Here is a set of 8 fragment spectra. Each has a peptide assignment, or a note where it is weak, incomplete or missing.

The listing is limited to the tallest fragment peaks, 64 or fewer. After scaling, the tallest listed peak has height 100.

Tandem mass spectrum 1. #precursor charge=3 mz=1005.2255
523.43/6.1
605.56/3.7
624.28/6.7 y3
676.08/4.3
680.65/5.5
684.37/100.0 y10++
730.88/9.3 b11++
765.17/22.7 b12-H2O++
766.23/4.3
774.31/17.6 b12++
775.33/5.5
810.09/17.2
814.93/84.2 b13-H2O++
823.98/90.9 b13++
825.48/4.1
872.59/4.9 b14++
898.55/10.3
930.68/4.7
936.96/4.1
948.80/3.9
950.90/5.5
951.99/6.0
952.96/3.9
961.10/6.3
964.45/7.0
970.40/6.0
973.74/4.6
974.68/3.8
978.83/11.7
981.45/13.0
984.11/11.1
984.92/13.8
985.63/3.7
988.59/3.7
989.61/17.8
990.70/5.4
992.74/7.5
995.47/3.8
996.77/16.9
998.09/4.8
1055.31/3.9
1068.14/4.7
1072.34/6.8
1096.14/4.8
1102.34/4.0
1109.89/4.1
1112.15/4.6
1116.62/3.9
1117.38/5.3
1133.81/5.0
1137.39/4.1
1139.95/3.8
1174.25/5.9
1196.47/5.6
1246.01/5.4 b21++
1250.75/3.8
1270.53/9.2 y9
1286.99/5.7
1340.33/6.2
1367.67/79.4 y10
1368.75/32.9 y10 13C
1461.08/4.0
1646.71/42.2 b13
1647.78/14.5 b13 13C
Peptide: (+229.16)-RETIQQSSSLTSVPPTTFSLTFK(+229.16)
How sure: 0.90
Not ruled out: -
Calculated mass: 3012.6537 Da; Error: +0.3 ppm; Source protein: Protein PRRC2C (Prrc2c, Q3TLH4)

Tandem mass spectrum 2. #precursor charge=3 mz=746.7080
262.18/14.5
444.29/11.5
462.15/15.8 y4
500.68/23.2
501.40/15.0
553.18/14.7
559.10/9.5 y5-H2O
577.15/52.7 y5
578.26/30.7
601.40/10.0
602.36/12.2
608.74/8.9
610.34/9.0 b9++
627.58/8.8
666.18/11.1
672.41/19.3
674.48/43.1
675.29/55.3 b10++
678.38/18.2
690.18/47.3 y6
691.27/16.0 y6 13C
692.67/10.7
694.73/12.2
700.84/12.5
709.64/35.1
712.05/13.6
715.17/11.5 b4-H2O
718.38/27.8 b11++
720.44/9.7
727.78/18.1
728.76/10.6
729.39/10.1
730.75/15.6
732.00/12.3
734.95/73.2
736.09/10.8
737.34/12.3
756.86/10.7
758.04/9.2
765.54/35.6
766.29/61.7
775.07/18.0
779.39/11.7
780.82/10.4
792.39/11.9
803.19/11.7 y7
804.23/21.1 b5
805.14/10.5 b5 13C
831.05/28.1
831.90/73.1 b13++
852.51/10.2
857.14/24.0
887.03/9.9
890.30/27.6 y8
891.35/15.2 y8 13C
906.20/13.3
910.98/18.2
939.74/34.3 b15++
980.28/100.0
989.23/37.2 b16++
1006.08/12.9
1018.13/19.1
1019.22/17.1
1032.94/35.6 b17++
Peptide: (+229.16)-DWDSATLSNESLLDTVSR
How sure: 0.99
Not ruled out: -
Calculated mass: 2237.1015 Da; Error: +0.3 ppm; Source protein: HECT-type E3 ubiquitin transferase (Herc1, E9PZP8)

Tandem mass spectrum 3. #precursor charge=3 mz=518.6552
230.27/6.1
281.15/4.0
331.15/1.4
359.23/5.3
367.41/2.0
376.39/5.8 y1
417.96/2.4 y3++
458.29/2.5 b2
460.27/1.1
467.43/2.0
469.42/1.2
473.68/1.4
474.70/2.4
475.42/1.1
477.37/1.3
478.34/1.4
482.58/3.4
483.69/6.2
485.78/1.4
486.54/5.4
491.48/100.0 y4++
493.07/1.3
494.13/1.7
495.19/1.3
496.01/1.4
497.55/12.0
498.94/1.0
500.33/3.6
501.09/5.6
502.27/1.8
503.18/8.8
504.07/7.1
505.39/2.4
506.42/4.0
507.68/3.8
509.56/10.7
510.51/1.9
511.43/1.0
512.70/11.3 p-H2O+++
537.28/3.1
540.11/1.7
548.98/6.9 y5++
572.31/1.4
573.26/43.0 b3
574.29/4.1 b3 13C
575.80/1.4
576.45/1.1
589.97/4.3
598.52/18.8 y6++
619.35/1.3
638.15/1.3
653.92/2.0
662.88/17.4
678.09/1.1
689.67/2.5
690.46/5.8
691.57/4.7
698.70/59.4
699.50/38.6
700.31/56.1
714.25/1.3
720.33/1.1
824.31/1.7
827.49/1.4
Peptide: (+229.16)-EVDFTK(+229.16)K(+229.16)
How sure: 0.99
Not ruled out: -
Calculated mass: 1552.9433 Da; Error: +0.3 ppm; Source protein: Unconventional myosin-XVIIIa (Myo18a, Q9JMH9)

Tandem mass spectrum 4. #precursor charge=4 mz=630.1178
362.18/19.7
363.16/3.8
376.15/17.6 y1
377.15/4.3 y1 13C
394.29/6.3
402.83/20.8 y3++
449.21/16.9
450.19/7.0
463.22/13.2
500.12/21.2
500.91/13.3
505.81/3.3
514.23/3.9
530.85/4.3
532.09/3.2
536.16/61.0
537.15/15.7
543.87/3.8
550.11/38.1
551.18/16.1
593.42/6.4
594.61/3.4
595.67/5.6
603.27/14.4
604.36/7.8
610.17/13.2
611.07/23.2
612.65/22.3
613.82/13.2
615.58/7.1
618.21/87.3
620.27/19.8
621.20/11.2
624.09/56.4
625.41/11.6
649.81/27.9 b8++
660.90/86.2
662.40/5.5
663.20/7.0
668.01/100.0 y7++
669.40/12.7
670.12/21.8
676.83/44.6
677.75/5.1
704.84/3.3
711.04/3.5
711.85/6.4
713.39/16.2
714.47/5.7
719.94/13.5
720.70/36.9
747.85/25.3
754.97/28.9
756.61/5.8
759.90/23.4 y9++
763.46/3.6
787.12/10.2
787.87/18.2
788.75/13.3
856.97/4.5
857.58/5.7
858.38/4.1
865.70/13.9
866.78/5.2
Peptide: (+229.16)-K(+229.16)LSPDSPDWNDAK(+229.16)K(+229.16)
How sure: 0.95
Not ruled out: -
Calculated mass: 2516.4410 Da; Error: +0.4 ppm; Source protein: FYVE, RhoGEF and PH domain-containing protein 4 (Fgd4, Q91ZT5)

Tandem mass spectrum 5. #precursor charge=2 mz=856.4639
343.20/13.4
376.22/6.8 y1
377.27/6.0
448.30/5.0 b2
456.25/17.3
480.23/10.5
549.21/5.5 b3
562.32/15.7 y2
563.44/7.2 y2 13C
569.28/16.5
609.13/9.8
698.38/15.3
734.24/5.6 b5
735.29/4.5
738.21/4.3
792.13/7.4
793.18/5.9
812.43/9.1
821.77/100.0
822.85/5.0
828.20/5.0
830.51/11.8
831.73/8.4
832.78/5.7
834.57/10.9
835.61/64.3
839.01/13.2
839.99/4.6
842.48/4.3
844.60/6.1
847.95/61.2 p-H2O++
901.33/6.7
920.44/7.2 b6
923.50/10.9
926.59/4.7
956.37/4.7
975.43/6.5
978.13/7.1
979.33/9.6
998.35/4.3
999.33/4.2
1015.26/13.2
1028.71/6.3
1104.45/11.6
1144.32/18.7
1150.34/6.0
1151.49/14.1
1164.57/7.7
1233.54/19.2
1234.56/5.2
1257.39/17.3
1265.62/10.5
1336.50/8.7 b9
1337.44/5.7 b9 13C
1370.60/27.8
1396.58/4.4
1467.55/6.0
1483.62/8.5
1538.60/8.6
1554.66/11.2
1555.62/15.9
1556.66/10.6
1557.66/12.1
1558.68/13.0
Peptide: (+229.16)-FATGQWTEWK(+229.16)
How sure: 0.90
Not ruled out: -
Calculated mass: 1710.9135 Da; Error: -0.2 ppm; Source protein: Leucine-zipper-like transcriptional regulator 1 (Lztr1, Q9CQ33)

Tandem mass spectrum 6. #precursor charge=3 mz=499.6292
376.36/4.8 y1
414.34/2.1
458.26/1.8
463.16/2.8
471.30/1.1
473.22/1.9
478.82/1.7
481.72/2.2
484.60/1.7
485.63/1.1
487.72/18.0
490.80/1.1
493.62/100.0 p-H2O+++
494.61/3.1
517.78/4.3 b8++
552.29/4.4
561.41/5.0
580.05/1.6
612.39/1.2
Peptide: (+229.16)-FIEIGSGTSK(+229.16)
How sure: 0.90
Not ruled out: -
Calculated mass: 1495.8652 Da; Error: +0.4 ppm; Source protein: RISC-loading complex subunit TARBP2 (Tarbp2, P97473)

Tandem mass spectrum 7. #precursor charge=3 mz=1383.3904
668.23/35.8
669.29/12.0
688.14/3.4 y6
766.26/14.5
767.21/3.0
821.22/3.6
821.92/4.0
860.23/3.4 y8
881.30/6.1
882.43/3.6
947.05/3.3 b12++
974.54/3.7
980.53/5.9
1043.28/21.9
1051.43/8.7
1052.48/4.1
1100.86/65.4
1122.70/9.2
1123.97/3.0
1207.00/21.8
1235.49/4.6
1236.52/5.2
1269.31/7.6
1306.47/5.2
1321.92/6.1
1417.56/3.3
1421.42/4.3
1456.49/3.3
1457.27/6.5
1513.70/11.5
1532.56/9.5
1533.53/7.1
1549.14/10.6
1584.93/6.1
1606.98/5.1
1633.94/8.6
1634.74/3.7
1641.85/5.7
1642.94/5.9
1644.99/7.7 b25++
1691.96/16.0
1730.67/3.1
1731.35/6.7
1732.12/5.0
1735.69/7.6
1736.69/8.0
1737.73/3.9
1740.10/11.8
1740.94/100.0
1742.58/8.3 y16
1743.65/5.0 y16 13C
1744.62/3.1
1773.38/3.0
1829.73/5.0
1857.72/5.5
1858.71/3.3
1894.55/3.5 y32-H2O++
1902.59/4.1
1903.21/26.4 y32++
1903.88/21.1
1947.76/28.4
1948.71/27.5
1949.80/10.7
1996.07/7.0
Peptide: (+229.16)-IQLK(+229.16)PEQFSSYLTSPEVGFSSYELVATPNNTSR
How sure: 0.60
Not ruled out: -

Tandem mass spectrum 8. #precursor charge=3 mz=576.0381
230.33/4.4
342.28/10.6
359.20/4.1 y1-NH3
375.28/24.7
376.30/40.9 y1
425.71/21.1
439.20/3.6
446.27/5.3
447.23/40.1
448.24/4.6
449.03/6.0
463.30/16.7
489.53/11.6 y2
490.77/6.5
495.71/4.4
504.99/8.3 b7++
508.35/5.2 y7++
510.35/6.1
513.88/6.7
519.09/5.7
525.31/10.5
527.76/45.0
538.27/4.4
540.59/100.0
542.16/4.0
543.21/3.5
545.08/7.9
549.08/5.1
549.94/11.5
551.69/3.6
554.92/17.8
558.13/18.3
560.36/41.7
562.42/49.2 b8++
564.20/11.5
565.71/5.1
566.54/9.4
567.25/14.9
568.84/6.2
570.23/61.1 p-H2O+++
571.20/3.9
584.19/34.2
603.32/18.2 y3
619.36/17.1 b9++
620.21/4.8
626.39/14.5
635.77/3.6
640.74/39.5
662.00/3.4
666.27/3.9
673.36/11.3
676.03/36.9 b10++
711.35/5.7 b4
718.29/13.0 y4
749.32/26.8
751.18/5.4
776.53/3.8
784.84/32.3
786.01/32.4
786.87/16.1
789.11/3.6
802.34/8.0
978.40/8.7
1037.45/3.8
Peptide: (+229.16)-RVILPSIDNIK(+229.16)
How sure: 0.99
Not ruled out: -
Calculated mass: 1725.0918 Da; Error: +0.4 ppm; Source protein: Polypeptide N-acetylgalactosaminyltransferase 17 (Galnt17, Q7TT15)

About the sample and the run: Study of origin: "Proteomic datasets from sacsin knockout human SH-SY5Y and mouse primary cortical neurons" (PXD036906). The analysed material came from Mus musculus. Protease for the digest: trypsin. The data were collected using CID fragmentation. Fragment masses are of low resolution, good to about 0.5 m/z.